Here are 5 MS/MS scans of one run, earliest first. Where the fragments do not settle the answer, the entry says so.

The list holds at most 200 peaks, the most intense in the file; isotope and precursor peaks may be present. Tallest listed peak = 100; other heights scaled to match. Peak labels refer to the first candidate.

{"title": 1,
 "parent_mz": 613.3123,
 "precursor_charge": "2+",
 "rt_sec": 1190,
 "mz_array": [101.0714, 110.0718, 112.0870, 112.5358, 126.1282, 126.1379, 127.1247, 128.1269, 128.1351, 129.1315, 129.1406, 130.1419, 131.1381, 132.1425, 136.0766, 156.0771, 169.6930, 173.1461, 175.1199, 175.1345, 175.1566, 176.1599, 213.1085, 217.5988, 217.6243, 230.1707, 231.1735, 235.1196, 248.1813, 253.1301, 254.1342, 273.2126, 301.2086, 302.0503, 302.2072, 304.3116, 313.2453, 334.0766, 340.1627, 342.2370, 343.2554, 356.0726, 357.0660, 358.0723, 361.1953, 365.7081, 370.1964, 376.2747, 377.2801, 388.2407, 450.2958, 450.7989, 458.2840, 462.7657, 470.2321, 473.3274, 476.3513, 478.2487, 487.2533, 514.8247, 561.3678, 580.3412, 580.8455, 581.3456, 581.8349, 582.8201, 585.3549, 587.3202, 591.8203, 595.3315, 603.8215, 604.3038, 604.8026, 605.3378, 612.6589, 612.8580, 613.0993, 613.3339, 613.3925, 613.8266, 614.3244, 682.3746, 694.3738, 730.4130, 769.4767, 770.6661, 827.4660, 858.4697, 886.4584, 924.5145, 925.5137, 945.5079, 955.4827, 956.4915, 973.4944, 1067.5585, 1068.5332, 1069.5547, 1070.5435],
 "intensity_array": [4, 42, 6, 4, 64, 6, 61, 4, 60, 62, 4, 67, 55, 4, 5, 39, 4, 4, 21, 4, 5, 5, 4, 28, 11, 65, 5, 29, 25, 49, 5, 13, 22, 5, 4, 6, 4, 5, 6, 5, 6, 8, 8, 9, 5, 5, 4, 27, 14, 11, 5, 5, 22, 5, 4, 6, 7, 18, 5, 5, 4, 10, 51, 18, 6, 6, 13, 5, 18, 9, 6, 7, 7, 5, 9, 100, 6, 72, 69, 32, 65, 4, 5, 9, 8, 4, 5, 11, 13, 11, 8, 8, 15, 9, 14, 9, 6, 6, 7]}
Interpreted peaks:
| m/z | ion |
|---|---|
| 156.08 | y1 +H |
| 253.13 | y2 +P |
| 340.16 | y3 +S |
| 343.26 | b1 +(+229.16)-I |
| 458.28 | b2 +D |
| 595.33 | b3 +H |
| 682.37 | b4 +S |
| 370.20 | b5++ +G |
| 886.46 | b6 +F |
| 973.49 | b7 +S |
| 487.25 | b7++ |
| 1070.54 | b8 +P |
| 235.12 | y2-H2O |
| 361.20 | b5-H2O++ |
| 955.48 | b7-H2O |
| 478.25 | b7-H2O++ |
| 858.47 | a6 |
| 945.51 | a7 |
| 604.30 | parent-H2O++ |
| 110.07 | imm H |
| 230.17 | intact tag |
| 126.13 | reporter ion |
| 127.12 | reporter ion |
| 128.13 | reporter ion |
| 128.14 | reporter ion |
| 129.13 | reporter ion |
| 129.14 | reporter ion |
| 130.14 | reporter ion |
| 131.14 | reporter ion |
| 132.14 | reporter ion 13C |
| 231.17 | intact tag 13C |
| 254.13 | y2 13C |
| 604.80 | parent-H2O++ 13C |
| 956.49 | b7-H2O 13C |
Peptide: (+229.16)-IDHSGFSPH
Estimated confidence: 99%
Modifications: a TMT 6/10/11-plex tag on the N-terminus | Species: Rattus norvegicus | Measured neutral mass: 1224.610 Da | Order not fixed by the main ion series: none

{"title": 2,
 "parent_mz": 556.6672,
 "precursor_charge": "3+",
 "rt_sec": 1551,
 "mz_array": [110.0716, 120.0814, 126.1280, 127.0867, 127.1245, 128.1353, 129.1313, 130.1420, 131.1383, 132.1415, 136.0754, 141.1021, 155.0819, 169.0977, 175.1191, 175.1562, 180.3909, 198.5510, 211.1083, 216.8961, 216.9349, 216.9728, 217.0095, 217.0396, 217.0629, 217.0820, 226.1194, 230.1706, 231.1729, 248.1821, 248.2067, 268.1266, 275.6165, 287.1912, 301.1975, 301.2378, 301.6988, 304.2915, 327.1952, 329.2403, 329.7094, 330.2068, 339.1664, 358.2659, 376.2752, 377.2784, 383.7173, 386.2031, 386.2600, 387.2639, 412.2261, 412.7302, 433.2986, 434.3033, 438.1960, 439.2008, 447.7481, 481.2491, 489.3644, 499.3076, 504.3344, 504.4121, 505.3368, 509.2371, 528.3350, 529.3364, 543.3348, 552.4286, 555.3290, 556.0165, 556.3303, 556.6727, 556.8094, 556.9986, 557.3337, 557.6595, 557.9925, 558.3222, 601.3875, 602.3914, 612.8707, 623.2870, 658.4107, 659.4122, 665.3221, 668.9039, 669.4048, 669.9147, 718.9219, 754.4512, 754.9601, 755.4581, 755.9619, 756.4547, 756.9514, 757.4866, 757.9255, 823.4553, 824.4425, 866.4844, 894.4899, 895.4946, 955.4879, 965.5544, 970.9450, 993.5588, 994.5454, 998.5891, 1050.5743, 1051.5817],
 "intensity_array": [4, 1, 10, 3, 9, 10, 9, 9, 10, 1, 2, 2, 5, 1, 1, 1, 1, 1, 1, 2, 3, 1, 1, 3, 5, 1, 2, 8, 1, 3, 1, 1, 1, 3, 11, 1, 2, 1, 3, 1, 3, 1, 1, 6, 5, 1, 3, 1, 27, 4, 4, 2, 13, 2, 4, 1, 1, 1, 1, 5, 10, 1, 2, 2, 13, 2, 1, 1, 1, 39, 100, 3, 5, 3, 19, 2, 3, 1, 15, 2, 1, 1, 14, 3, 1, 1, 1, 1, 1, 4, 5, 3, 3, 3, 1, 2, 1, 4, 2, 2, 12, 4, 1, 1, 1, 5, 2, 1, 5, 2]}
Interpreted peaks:
| m/z | ion |
|---|---|
| 376.28 | y1 +K(+229.16) |
| 433.30 | y2 +G |
| 504.33 | y3 +A |
| 601.39 | y4 +P |
| 301.20 | y4++ |
| 658.41 | y5 +G |
| 329.71 | y5++ |
| 757.49 | y6 +V |
| 287.19 | b1 +(+229.16)-G |
| 358.27 | y1-H2O |
| 226.12 | internal-GPA |
| 339.17 | internal-PGSP |
| 230.17 | intact tag |
| 126.13 | reporter ion |
| 127.12 | reporter ion |
| 128.14 | reporter ion |
| 129.13 | reporter ion |
| 130.14 | reporter ion |
| 131.14 | reporter ion |
| 132.14 | reporter ion 13C |
| 231.17 | intact tag 13C |
| 301.70 | y4++ 13C |
| 377.28 | y1 13C |
| 434.30 | y2 13C |
| 505.34 | y3 13C |
| 602.39 | y4 13C |
| 659.41 | y5 13C |
Peptide: (+229.16)-GLPGSPGNVGPAGK(+229.16) isolated at M+2
Estimated confidence: 98%
Modifications: a TMT 6/10/11-plex tag on the N-terminus and a TMT 6/10/11-plex tag on K14 | Species: Rattus norvegicus | Measured neutral mass: 1666.980 Da (M+2 peak) | Order not fixed by the main ion series: L2-N8

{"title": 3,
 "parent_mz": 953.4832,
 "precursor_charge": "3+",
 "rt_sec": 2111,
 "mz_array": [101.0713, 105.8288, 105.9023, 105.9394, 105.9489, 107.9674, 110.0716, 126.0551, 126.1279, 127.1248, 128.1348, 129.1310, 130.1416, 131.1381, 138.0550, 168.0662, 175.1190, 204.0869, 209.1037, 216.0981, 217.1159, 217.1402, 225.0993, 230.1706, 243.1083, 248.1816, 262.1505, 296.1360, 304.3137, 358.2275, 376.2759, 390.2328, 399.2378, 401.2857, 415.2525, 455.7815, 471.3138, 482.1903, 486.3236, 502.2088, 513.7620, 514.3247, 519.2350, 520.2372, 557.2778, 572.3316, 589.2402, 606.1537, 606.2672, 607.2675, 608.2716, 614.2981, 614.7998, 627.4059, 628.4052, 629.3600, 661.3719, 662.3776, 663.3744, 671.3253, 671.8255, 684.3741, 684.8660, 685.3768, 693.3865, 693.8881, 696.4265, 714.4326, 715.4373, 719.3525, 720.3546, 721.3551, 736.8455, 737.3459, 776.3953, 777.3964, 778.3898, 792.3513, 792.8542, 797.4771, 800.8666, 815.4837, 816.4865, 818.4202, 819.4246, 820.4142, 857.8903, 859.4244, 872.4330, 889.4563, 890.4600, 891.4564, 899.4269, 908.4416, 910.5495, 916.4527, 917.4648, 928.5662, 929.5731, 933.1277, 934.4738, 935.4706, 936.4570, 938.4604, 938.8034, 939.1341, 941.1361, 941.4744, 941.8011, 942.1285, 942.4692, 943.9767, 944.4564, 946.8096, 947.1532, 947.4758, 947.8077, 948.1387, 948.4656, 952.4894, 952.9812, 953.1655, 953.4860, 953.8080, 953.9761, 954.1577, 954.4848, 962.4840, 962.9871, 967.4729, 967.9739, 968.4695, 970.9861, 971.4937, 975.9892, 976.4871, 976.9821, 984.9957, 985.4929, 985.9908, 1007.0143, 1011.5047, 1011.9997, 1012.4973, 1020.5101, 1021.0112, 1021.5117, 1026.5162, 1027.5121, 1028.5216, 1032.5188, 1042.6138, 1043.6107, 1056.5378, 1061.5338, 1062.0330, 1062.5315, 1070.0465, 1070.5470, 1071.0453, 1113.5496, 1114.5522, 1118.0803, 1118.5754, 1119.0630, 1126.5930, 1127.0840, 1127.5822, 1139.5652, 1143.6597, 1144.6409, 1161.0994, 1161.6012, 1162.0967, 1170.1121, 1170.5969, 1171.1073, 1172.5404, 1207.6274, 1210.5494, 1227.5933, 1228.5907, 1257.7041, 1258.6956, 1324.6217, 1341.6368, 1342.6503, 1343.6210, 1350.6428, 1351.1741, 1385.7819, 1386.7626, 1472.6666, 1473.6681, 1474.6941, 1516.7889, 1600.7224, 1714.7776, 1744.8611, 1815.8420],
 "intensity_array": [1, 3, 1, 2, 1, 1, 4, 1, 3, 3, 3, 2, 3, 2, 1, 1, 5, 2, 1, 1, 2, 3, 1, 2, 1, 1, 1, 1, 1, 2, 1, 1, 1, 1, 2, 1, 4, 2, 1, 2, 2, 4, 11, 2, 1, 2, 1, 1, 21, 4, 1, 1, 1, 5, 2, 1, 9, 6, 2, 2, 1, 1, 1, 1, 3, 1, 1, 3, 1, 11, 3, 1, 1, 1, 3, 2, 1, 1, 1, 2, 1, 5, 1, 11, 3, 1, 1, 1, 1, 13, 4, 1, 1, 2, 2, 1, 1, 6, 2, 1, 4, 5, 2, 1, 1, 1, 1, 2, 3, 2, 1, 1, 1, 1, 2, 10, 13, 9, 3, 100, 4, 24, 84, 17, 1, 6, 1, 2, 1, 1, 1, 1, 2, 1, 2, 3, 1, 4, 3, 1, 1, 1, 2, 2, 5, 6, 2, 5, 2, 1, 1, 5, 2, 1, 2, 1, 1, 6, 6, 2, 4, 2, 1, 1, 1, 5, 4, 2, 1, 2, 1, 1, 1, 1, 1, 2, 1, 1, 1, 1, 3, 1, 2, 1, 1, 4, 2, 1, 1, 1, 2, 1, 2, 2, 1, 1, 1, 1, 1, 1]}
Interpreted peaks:
| m/z | ion |
|---|---|
| 175.12 | y1 +R |
| 262.15 | y2 +S |
| 519.24 | y4 +PC(+57.02) |
| 606.27 | y5 +S |
| 719.35 | y6 +I |
| 818.42 | y7 +V |
| 889.46 | y8 +A |
| 1026.52 | y9 +H |
| 513.76 | y9++ |
| 1113.55 | y10 +S |
| 557.28 | y10++ |
| 1227.59 | y11 +N |
| 614.30 | y11++ |
| 1341.64 | y12 +N |
| 671.33 | y12++ |
| 1472.67 | y13 +M |
| 736.85 | y13++ |
| 1600.72 | y14 +Q |
| 800.87 | y14++ |
| 1714.78 | y15 +N |
| 857.89 | y15++ |
| 1815.84 | y16 +T |
| 415.25 | b2 +(+229.16)-GQ |
| 514.32 | b3 +V |
| 627.41 | b4 +L |
| 714.43 | b5 +S |
| 815.48 | b6 +T |
| 928.57 | b7 +I |
| 1042.61 | b8 +N |
| 1143.66 | b9 +T |
| 1257.70 | b10 +N |
| 1516.79 | b12 +QM |
| 985.00 | b16++ |
| 1020.51 | b17++ +A |
| 1070.05 | b18++ +V |
| 1126.59 | b19++ +I |
| 1170.11 | b20++ +S |
| 502.21 | y4-NH3 |
| 589.24 | y5-NH3 |
| 872.43 | y8-NH3 |
| 1324.62 | y12-NH3 |
| 792.35 | y14-NH3++ |
| 696.43 | b5-H2O |
| 797.48 | b6-H2O |
| 910.55 | b7-H2O |
| 975.99 | b16-H2O++ |
| 976.49 | b16-NH3++ |
| 1011.50 | b17-H2O++ |
| 1012.00 | b17-NH3++ |
| 1061.53 | b18-NH3++ |
| 1118.08 | b19-NH3++ |
| 1161.10 | b20-H2O++ |
| 486.32 | a3 |
| 947.15 | parent-H2O+++ |
| 947.48 | parent-NH3+++ |
| 209.10 | internal-HA |
| 216.10 | internal-NT |
| 225.10 | internal-SH |
| 243.11 | internal-NQ |
| 296.14 | internal-SHA |
| 101.07 | imm Q |
| 110.07 | imm H |
| 230.17 | intact tag |
| 126.13 | reporter ion |
| 127.12 | reporter ion |
| 128.13 | reporter ion |
| 129.13 | reporter ion |
| 130.14 | reporter ion |
| 131.14 | reporter ion |
| 520.24 | y4 13C |
| 607.27 | y5 13C |
| 608.27 | y5 13C2 |
| 614.80 | y11++ 13C |
| 628.41 | b4 13C |
| 671.83 | y12++ 13C |
| 715.44 | b5 13C |
| 720.35 | y6 13C |
| 721.36 | y6 13C2 |
| 737.35 | y13++ 13C |
| 792.85 | y14-NH3++ 13C |
| 816.49 | b6 13C |
| 819.42 | y7 13C |
| 890.46 | y8 13C |
| 891.46 | y8 13C2 |
| 929.57 | b7 13C |
| 947.81 | parent-NH3+++ 13C |
| 948.14 | parent-NH3+++ 13C2 |
| 948.47 | parent-NH3+++ 13C3 |
| 976.98 | b16-NH3++ 13C |
| 985.49 | b16++ 13C |
| 985.99 | b16++ 13C2 |
| 1012.50 | b17-NH3++ 13C |
| 1021.01 | b17++ 13C |
| 1021.51 | b17++ 13C2 |
| 1027.51 | y9 13C |
| 1028.52 | y9 13C2 |
| 1043.61 | b8 13C |
| 1062.03 | b18-NH3++ 13C |
| 1062.53 | b18-NH3++ 13C2 |
| 1070.55 | b18++ 13C |
| 1071.05 | b18++ 13C2 |
| 1114.55 | y10 13C |
| 1118.58 | b19-NH3++ 13C |
| 1161.60 | b20-H2O++ 13C |
| 1162.10 | b20-H2O++ 13C2 |
| 1228.59 | y11 13C |
| 1342.65 | y12 13C |
| 1473.67 | y13 13C |
Peptide: (+229.16)-GQVLSTINTNQMNNSHAVISPC(+57.02)SR isolated at M+1
Estimated confidence: 99%
Modifications: a TMT 6/10/11-plex tag on the N-terminus and carbamidomethylation on C22 | Species: Rattus norvegicus | Measured neutral mass: 2857.428 Da (M+1 peak) | Order not fixed by the main ion series: G1-Q2, P21-C22

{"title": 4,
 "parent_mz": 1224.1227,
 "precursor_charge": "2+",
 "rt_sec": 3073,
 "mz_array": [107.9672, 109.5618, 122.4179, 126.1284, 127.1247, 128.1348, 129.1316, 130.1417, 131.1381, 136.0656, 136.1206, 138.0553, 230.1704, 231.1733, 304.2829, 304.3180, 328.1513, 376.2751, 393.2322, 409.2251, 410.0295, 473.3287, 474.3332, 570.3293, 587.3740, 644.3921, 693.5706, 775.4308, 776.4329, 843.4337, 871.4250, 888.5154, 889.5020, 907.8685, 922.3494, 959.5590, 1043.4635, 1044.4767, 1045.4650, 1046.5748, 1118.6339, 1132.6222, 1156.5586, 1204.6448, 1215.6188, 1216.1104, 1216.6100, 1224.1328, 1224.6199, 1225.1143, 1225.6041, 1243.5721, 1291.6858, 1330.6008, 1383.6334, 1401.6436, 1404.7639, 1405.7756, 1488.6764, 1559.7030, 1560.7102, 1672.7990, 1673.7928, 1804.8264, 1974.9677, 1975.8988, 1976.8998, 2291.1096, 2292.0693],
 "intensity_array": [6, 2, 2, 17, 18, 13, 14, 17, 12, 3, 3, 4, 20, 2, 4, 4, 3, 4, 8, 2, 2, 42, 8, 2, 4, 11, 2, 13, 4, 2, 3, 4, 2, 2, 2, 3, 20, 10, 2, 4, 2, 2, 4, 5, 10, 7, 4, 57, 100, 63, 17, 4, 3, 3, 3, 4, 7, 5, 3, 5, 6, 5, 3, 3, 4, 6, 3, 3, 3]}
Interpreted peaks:
| m/z | ion |
|---|---|
| 376.28 | y1 +K(+229.16) |
| 473.33 | y2 +P |
| 587.37 | y3 +N |
| 644.39 | y4 +G |
| 775.43 | y5 +M |
| 888.52 | y6 +I |
| 959.56 | y7 +A |
| 1046.57 | y8 +S |
| 1204.64 | y10 +SA |
| 1291.69 | y11 +S |
| 1404.76 | y12 +L |
| 393.23 | b1 +(+229.16)-Y |
| 871.43 | b5 |
| 1043.46 | b7 +GD |
| 1156.56 | b8 +L |
| 1243.57 | b9 +S |
| 1330.60 | b10 +S |
| 1401.64 | b11 +A |
| 1488.68 | b12 +S |
| 1559.70 | b13 +A |
| 1672.80 | b14 +I |
| 1383.63 | b11-H2O |
| 1215.62 | parent-NH3++ |
| 230.17 | intact tag |
| 126.13 | reporter ion |
| 127.12 | reporter ion |
| 128.13 | reporter ion |
| 129.13 | reporter ion |
| 130.14 | reporter ion |
| 131.14 | reporter ion |
| 231.17 | intact tag 13C |
| 474.33 | y2 13C |
| 776.43 | y5 13C |
| 1216.11 | parent-NH3++ 13C |
| 1216.61 | parent-NH3++ 13C2 |
| 1405.78 | y12 13C |
| 1560.71 | b13 13C |
| 1673.79 | b14 13C |
Peptide: (+229.16)-YFDS(-18.01)FGDLSSASAIMGNPK(+229.16)
Estimated confidence: 40%
Also possible: (+229.16)-YFD(-18.01)SFGDLSSASAIMGNPK(+229.16) - 30%; (+229.16)-YFDSFGD(-18.01)LSSASAIMGNPK(+229.16) - 20%
The fragments leave the site open.
Measured neutral mass: 2446.231 Da

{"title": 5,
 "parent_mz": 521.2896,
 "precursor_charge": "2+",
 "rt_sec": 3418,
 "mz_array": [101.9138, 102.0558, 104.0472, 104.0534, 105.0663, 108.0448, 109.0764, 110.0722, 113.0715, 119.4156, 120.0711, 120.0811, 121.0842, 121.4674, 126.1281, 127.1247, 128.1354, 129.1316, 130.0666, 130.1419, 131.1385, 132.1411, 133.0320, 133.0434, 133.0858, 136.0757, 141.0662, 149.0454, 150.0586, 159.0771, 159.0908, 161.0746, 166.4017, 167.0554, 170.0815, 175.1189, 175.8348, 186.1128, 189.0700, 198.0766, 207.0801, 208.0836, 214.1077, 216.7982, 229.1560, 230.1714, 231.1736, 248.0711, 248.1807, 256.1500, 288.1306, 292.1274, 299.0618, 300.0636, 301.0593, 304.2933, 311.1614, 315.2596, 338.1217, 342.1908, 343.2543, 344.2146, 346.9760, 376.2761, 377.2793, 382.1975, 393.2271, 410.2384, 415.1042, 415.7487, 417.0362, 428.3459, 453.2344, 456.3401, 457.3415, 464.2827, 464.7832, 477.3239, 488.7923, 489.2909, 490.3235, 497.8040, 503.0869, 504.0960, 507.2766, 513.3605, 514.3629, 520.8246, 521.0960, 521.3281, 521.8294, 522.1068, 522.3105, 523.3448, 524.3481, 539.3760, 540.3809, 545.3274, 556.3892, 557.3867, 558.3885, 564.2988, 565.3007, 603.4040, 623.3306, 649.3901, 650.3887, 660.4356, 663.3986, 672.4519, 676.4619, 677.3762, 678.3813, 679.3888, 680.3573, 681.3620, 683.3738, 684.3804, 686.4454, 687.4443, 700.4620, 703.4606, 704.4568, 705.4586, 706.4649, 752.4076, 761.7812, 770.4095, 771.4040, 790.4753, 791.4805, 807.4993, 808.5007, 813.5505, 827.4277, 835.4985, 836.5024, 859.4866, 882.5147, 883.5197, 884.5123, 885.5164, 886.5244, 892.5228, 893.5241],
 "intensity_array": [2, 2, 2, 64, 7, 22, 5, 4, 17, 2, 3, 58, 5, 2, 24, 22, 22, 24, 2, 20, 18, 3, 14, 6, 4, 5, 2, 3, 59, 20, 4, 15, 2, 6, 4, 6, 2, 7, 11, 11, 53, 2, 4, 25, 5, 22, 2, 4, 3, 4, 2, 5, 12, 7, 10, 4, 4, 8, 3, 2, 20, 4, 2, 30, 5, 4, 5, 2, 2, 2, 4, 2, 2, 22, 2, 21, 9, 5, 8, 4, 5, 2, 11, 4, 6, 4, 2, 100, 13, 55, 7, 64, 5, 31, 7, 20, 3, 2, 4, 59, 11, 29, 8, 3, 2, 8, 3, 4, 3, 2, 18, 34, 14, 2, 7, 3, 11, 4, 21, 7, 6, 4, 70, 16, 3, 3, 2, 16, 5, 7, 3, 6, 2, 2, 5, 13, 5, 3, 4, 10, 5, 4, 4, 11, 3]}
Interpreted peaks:
| m/z | ion |
|---|---|
| 150.06 | y1 +M |
| 207.08 | y2 +G |
| 338.12 | y3 +M |
| 343.25 | b1 +(+229.16)-L |
| 456.34 | b2 +L |
| 557.39 | b3 +T |
| 704.46 | b4 +F |
| 835.50 | b5 +M |
| 892.52 | b6 +G |
| 189.07 | y2-H2O |
| 539.38 | b3-H2O |
| 686.45 | b4-H2O |
| 315.26 | a1 |
| 428.35 | a2 |
| 676.46 | a4 |
| 807.50 | a5 |
| 104.05 | imm M |
| 120.08 | imm F |
| 230.17 | intact tag |
| 126.13 | reporter ion |
| 127.12 | reporter ion |
| 128.14 | reporter ion |
| 129.13 | reporter ion |
| 130.14 | reporter ion |
| 131.14 | reporter ion |
| 121.08 | imm F 13C |
| 132.14 | reporter ion 13C |
| 208.08 | y2 13C |
| 231.17 | intact tag 13C |
| 457.34 | b2 13C |
| 540.38 | b3-H2O 13C |
| 558.39 | b3 13C |
| 687.44 | b4-H2O 13C |
| 705.46 | b4 13C |
| 706.46 | b4 13C2 |
| 808.50 | a5 13C |
| 836.50 | b5 13C |
| 893.52 | b6 13C |
Peptide: (+229.16)-LLTFMGM
Estimated confidence: 98%
Modifications: a TMT 6/10/11-plex tag on the N-terminus | Species: Rattus norvegicus | Measured neutral mass: 1040.565 Da | Order not fixed by the main ion series: none

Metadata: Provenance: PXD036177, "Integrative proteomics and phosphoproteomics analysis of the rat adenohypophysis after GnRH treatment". Source species: Rattus norvegicus. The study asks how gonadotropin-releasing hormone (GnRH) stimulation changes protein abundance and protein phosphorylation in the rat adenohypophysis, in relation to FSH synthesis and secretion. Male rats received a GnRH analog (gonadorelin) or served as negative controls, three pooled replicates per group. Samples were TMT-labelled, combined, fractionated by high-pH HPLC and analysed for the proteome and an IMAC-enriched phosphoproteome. Sample details: material: adenohypophysis; multiplexed conditions: negative control and GnRH (gonadorelin) treated. The digesting enzyme was trypsin. Mass spectrometer: Q Exactive HF. Fragmentation method: HCD.